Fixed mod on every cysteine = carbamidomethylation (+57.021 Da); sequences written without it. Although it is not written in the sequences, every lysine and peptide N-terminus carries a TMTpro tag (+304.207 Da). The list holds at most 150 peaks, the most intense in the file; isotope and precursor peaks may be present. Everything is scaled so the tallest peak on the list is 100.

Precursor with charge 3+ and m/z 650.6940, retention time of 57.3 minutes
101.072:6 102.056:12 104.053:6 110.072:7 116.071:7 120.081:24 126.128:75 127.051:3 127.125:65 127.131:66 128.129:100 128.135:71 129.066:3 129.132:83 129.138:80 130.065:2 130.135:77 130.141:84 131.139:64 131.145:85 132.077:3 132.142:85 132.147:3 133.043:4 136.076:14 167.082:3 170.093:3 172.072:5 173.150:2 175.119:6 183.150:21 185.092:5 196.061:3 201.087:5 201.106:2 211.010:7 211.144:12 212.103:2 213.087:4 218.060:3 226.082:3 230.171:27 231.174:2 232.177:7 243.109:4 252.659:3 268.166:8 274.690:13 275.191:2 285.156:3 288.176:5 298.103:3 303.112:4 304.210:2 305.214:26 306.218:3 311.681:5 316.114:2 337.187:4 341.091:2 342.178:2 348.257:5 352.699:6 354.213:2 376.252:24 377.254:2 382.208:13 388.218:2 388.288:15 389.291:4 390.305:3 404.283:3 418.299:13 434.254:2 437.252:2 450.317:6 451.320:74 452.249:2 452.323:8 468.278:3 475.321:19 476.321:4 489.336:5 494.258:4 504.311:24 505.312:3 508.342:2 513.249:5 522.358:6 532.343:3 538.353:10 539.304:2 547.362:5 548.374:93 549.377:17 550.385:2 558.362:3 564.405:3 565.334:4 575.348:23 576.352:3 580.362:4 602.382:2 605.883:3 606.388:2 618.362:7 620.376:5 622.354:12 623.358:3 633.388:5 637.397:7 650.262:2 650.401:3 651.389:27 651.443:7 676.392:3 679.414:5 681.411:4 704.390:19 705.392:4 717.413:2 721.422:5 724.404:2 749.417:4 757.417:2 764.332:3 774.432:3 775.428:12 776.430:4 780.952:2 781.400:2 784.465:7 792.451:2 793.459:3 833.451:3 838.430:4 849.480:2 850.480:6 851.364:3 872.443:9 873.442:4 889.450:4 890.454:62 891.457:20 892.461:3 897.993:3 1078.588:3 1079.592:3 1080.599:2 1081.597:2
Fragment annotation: 451.320 y(1) +K | 548.374 y(2) +P | 274.690 y(2)++ | 679.414 y(3) +M | 793.459 y(4) +N | 850.480 y(5) +G | 376.252 b(1) +A | 504.311 b(2) +Q | 575.348 b(3) +A | 704.390 b(4) +E | 775.428 b(5) +A | 890.454 b(6) +D | 833.451 y(5)-NH3 | 757.417 b(5)-H2O | 872.443 b(6)-H2O | 348.257 a(1) | 676.392 a(4) | 172.072 internal GN | 183.150 internal PL-CO | 185.092 internal DP-CO | 201.087 internal AE | 211.144 internal PL | 213.087 internal DP | 268.166 internal PLG | 285.156 internal LGN | 298.103 internal EAD-H2O | 303.112 internal GNM | 316.114 internal EAD | 382.208 internal PLGN | 513.249 internal PLGNM | 101.072 Imm-Q | 102.056 Imm-E | 104.053 Imm-M | 305.214 cleaved tag | 126.128 reporter ion | 127.125 reporter ion | 127.131 reporter ion | 128.129 reporter ion | 128.135 reporter ion | 129.132 reporter ion | 129.138 reporter ion | 130.135 reporter ion | 130.141 reporter ion | 131.139 reporter ion | 131.145 reporter ion | 132.142 reporter ion | 132.147 reporter ion | 275.191 y(2)++ M+1 | 306.218 cleaved tag M+1 | 377.254 b(1) M+1 | 452.323 y(1) M+1 | 505.312 b(2) M+1 | 549.377 y(2) M+1 | 550.385 y(2) M+2 | 576.352 b(3) M+1 | 705.392 b(4) M+1 | 776.430 b(5) M+1 | 873.442 b(6)-H2O M+1 | 891.457 b(6) M+1 | 892.461 b(6) M+2
Candidate: AQAEADPLGNMPK, probability 99%
PTMs: only the fixed ones | Formula: C72[13C]14H142N18[15N]4O26S | Bond coverage: 11 of 12 | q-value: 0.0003 | Measured neutral mass: 1949.060 Da | Stretches of unproven order: P7-L8

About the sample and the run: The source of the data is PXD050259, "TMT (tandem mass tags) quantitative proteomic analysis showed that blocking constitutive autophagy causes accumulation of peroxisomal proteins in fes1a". Organism(s): Arabidopsis thaliana. Sample details: material: seedlings; medium: MS solid medium. Proteolysis was carried out with trypsin. Spectra from Q Exactive HF, fragmentation method HCD.